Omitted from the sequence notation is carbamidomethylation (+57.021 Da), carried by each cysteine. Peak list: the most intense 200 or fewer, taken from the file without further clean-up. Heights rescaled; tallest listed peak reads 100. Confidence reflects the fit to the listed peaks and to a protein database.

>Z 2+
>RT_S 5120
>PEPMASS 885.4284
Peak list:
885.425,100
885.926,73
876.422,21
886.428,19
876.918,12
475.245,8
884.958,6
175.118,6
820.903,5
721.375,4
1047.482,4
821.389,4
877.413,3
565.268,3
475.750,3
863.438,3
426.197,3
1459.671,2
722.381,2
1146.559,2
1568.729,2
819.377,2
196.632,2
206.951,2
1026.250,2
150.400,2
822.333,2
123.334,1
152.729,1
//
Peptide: EGVSAYVDIDRFNER (probable)
Theoretical neutral mass: 1768.8380 Da | Backbone bonds with an ion: 5 of 14 | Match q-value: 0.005 | Measured neutral mass: 1768.842 Da | Order not shown by the fragments: G2-D8, I9-D10, F12-E14
What each peak is: 885.425 [precursor²⁺]; 885.926 [precursor²⁺ M+1]; 876.422 [precursor-H2O²⁺]; 886.428 [precursor²⁺ M+2]; 876.918 [precursor-H2O²⁺ M+1]; 475.245 [y(7)²⁺]; 175.118 [y(1)]; 820.903 [y(14)²⁺]; 721.375 [y(5)]; 1047.482 [y(8)-NH3]; 877.413 [precursor-H2O²⁺ M+2]; 565.268 [y(4)]; 475.750 [y(7)²⁺ M+1]; 426.197 [b(5)-H2O]; 722.381 [y(5) M+1]; 1146.559 [y(9)-NH3]; 819.377 [y(6)-NH3]

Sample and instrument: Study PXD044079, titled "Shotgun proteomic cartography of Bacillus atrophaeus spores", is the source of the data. The material is from Bacillus atrophaeus ATCC 9372. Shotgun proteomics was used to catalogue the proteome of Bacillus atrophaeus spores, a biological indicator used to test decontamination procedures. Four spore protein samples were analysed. The sample: strain: ATCC 9372; material: spores; extract: SDS-PAGE single band, trypsin digest. The digestion used trypsin. Spectra were acquired on Q Exactive HF.